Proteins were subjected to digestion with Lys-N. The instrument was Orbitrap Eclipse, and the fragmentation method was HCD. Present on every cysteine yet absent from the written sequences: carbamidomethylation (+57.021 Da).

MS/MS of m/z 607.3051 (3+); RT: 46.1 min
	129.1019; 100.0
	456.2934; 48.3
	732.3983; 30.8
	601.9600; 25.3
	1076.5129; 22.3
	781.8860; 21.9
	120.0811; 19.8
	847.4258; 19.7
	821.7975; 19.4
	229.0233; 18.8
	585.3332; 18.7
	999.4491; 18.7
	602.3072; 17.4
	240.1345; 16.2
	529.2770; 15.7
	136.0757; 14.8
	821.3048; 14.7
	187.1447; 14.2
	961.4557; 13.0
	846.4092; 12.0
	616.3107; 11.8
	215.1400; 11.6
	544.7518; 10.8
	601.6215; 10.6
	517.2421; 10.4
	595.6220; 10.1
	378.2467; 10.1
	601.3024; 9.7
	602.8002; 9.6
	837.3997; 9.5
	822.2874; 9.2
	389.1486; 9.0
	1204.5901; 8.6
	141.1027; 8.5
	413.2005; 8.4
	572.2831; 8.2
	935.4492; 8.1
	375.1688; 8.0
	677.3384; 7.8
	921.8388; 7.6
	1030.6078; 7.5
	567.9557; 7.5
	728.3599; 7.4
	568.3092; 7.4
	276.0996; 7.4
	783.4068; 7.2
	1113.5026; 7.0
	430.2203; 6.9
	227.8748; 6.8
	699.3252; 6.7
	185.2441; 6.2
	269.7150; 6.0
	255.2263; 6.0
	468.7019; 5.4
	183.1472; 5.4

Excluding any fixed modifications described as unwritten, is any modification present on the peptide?
The answer is no.

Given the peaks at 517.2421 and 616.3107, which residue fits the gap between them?
The peaks are 99.0686 apart, matching valine (V) with residue mass 99.0684.

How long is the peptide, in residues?
It has 15 residues.

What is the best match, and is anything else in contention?
1. KECVVKDNDFEPRAL [very strong, 99%]

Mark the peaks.
120.0811 -> immonium F, 240.1345 -> b2-H2O, 389.1486 -> ECV internal, 430.2203 -> b7 2+, 456.2934 -> y4, 517.2421 -> b4, 544.7518 -> b9 2+, 568.3092 -> y5-NH3, 585.3332 -> y5, 601.3024 -> precursor-H2O 3+, 601.6215 -> precursor-NH3 3+, 602.8002 -> y10 2+, 616.3107 -> b5, 732.3983 -> y6, 781.8860 -> y13 2+, 837.3997 -> y14-H2O 2+, 846.4092 -> y14 2+, 847.4258 -> y7, 961.4557 -> y8, 1076.5129 -> y9, 1204.5901 -> y10

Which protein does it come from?
Neuroendocrine convertase 1 (PCSK1, P29120), residues 465 to 479.

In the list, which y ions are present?
y4, y5, y6, y7, y8, y9, y10, y13 and y14.